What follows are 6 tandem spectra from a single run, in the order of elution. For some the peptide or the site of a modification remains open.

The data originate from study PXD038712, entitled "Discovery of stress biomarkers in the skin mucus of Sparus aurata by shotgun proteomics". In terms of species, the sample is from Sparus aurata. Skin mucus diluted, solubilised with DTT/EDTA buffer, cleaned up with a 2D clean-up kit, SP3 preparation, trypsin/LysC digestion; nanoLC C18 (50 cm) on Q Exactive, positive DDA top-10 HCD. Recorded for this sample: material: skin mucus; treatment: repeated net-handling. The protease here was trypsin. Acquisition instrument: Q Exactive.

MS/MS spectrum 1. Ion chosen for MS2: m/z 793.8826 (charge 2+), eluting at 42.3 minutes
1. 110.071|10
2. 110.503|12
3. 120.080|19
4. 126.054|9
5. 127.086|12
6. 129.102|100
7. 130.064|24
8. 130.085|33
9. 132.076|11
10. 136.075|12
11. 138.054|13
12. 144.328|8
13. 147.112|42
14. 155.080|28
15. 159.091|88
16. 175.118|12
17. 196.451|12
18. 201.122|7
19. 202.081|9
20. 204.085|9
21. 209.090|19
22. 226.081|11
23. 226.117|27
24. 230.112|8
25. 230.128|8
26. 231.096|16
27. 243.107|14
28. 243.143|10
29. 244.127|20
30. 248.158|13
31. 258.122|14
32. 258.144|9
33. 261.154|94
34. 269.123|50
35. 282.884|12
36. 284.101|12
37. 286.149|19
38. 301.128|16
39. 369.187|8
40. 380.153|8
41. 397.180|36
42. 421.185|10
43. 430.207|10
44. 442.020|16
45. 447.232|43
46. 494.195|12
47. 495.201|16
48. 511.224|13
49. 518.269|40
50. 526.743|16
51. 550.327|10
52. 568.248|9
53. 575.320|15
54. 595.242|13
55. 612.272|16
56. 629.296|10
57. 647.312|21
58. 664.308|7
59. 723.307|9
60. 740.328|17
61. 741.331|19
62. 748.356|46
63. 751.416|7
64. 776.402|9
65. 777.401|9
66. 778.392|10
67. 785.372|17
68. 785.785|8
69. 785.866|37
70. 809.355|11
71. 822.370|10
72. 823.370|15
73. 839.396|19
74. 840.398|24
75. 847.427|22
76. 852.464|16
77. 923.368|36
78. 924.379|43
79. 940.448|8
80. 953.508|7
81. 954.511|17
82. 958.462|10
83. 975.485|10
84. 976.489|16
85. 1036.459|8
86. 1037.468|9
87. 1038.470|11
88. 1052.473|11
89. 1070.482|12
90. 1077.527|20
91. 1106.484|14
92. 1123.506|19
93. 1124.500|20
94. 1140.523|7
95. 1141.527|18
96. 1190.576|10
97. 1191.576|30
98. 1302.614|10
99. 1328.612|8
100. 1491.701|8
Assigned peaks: -
Call: not identified

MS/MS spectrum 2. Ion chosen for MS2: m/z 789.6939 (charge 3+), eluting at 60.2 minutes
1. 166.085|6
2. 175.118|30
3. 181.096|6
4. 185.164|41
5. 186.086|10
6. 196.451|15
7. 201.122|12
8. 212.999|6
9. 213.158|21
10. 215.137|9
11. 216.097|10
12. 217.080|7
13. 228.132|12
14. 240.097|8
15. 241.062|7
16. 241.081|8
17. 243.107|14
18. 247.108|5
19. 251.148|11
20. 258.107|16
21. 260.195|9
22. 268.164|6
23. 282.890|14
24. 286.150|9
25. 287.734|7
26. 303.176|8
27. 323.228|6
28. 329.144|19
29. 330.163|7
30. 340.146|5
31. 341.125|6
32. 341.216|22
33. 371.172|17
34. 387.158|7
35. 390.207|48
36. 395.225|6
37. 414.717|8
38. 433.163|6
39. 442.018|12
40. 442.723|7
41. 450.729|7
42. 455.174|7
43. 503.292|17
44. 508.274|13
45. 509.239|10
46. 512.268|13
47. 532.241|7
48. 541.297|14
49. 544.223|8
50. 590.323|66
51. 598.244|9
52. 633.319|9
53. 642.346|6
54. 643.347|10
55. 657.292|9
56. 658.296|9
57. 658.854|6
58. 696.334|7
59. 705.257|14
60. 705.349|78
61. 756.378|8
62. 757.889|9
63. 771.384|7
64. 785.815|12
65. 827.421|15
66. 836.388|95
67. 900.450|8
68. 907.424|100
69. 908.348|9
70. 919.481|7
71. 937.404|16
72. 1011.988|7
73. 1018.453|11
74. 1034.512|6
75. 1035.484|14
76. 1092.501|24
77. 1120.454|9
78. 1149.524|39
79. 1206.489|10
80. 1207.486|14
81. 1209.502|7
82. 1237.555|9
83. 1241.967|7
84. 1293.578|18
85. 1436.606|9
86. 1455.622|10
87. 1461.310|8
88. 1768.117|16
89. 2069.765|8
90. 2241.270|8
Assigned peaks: -
Call: not identified

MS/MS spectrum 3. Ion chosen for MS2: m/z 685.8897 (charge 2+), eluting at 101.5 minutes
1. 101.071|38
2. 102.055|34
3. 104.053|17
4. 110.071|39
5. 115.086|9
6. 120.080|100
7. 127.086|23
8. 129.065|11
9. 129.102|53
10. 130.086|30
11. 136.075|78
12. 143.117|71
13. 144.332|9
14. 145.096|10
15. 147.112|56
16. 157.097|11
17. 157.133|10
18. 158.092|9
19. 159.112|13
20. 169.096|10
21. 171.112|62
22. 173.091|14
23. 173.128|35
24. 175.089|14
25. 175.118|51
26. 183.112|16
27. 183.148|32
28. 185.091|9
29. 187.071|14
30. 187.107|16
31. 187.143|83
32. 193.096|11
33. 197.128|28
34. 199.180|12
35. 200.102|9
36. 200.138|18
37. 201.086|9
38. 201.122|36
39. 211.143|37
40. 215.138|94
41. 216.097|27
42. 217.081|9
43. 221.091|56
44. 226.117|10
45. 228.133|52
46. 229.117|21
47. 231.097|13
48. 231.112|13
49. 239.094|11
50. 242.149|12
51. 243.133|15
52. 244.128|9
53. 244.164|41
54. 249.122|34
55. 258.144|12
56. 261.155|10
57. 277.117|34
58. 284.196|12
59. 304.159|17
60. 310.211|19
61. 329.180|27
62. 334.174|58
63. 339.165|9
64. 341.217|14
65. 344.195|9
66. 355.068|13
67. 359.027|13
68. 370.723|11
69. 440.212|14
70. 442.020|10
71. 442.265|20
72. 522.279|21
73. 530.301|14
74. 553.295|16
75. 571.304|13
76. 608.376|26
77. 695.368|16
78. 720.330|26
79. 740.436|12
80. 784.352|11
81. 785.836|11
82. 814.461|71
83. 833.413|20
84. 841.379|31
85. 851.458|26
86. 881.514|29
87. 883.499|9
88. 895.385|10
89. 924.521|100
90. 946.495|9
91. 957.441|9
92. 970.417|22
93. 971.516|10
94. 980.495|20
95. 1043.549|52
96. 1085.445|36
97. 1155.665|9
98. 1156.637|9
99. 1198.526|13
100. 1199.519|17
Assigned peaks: -
Call: unidentified

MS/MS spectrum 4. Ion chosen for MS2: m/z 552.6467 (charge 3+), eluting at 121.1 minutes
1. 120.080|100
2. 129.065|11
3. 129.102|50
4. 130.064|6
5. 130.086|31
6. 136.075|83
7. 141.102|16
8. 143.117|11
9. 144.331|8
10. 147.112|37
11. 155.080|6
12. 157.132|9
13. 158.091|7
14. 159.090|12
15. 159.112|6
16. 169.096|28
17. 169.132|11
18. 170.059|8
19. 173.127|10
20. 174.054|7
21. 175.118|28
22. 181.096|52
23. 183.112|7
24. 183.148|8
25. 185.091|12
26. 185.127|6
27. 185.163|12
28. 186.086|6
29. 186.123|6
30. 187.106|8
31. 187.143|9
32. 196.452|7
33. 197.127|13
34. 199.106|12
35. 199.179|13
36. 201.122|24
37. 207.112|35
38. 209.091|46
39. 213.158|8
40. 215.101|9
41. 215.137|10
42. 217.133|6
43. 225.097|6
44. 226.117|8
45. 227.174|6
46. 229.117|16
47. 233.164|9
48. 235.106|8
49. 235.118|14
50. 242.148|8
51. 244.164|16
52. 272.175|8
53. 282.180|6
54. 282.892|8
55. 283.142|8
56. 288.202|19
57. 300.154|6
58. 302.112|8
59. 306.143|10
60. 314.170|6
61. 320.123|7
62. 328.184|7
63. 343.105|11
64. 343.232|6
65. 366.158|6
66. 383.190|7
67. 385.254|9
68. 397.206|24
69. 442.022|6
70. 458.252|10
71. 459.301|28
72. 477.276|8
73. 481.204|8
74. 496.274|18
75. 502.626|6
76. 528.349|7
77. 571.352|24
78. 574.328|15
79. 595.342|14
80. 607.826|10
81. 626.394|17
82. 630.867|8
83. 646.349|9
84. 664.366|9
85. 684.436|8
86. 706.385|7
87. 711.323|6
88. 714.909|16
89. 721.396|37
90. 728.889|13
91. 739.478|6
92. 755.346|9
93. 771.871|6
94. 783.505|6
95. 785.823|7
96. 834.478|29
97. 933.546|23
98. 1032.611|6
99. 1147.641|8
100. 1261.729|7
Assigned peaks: -
Call: unassigned

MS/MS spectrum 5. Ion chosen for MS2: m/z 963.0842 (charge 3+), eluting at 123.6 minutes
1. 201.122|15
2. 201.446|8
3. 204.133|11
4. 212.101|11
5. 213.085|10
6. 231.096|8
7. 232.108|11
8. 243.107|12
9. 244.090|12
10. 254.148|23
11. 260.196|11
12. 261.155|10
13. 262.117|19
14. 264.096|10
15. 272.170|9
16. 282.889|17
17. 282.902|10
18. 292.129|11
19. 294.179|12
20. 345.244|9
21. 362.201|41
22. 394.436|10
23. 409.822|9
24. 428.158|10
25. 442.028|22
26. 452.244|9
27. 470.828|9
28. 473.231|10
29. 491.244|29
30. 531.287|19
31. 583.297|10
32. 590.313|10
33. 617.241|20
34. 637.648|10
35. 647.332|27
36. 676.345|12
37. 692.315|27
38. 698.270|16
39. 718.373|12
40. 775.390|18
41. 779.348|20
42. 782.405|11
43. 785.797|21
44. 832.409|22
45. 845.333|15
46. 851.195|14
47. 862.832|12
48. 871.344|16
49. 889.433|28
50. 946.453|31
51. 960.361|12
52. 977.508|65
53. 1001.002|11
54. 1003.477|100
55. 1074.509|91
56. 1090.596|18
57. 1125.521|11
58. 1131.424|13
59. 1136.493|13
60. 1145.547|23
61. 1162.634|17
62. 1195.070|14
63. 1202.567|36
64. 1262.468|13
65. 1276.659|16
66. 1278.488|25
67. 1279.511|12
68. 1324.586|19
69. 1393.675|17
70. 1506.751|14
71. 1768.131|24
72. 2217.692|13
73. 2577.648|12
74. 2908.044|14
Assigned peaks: -
Call: unidentified

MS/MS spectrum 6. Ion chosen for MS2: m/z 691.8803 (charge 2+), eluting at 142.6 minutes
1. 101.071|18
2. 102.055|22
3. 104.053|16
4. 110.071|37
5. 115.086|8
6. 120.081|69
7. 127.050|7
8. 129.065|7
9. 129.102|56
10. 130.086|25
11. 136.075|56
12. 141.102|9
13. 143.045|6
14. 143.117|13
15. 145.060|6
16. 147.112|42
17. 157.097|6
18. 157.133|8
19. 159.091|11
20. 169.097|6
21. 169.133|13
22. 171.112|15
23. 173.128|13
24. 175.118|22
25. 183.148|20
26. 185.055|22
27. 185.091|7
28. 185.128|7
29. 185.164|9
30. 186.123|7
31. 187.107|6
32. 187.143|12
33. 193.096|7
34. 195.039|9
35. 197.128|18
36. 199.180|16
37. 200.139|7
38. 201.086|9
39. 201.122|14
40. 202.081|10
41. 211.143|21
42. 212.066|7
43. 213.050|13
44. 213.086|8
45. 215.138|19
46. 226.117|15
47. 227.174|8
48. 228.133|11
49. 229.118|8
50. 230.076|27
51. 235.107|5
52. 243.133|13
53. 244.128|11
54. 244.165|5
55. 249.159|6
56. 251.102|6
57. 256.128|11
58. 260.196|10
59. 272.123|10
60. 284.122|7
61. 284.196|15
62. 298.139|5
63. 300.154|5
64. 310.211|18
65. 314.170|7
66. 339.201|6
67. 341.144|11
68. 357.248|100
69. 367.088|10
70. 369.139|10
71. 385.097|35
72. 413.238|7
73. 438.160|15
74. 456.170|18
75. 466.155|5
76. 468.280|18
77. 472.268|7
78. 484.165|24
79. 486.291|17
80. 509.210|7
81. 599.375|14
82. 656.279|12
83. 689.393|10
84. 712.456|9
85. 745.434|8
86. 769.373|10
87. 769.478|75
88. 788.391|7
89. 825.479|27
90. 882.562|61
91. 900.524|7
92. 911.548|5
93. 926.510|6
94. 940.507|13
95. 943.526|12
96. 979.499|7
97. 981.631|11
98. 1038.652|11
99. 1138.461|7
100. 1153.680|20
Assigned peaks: y1 +K (147.112), y2 +P (244.165), y3 +I (357.248), y4 +E (486.291), y5 +L (599.375), y7 +LG (769.478), y8 +L (882.562), y1-H2O (129.102), y1-NH3 (130.086), y4-H2O (468.280), a2 (197.128), internal LLG (284.196), internal GLE (300.154), internal ELLG (413.238), imm Q (101.071), imm E (102.055), imm M (104.053)
Call: [-17.0265]-QLM[+15.9949]ELLGLEIPK (confidence 75%)